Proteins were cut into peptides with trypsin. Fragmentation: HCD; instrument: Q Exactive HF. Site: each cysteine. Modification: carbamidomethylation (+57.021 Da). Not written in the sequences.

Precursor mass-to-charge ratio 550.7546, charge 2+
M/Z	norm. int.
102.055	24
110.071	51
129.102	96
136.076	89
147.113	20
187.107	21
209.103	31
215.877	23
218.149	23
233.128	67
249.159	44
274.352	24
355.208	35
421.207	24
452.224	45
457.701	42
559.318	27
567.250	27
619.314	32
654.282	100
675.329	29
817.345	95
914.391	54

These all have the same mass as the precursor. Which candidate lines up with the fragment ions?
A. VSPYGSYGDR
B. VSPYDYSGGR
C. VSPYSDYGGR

C
Matched b and y ion counts: 5 for A, 5 for B and 7 for C.

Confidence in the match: 99%
Fragment matches: y6 654.282; y7 817.345; immonium Y 136.076; y8 914.391; y4 452.224; y8 2+ 457.701; y5 567.250; b2 187.107